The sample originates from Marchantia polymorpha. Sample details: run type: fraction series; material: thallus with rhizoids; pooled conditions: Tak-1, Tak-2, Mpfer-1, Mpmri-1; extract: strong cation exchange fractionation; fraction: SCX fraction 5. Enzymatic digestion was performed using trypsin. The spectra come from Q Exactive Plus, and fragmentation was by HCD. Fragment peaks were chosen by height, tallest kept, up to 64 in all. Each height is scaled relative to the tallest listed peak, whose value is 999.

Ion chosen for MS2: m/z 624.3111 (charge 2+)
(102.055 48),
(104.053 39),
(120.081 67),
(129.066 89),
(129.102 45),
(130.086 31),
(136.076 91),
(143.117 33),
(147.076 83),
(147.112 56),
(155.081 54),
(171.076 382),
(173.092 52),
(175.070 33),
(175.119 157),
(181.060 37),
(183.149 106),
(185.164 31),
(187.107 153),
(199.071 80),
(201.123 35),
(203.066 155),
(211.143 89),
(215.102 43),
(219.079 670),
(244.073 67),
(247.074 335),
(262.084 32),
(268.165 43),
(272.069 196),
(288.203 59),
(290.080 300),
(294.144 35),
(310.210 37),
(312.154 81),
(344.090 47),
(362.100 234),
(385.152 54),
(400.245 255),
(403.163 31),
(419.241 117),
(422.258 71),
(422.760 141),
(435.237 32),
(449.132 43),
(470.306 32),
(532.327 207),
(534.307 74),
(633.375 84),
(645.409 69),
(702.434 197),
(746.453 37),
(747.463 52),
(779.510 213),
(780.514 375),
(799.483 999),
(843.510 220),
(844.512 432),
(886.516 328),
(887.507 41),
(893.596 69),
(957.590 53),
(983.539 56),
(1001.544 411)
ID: DMDSPGIIMLR, probability 0.99
Elemental formula: C52H90N14O17S2
Mass error: +2.1 ppm
Explained intensity: 51%
Bonds covered: 9 of 10
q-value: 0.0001
Measured neutral mass: 1246.608 Da
Order not shown by the fragments: D1-M2
Assigned peaks: {"imm M": 104.053, "internal-PG": 155.081, "internal-DS-CO": 175.070, "y1": 175.119, "internal-DS": 203.066, "a2": 219.079, "b2": 247.074, "internal-PGI": 268.165, "y2": 288.203, "b3-H2O": 344.090, "b3": 362.100, "y7++": 400.245, "y3": 419.241, "b4": 449.132, "y4": 532.327, "y5": 645.409, "y6": 702.434, "y7": 799.483, "y8": 886.516, "y9-H2O": 983.539, "y9": 1001.544}
Probable co-eluting peptide: EC(+57.02)LPLVVM(+15.99)LR, 2+, precursor 623.34. Ions: b2 290.080, b3 403.163, y3 435.237, y4 534.307, y5 633.375, y6 746.453, y7 843.510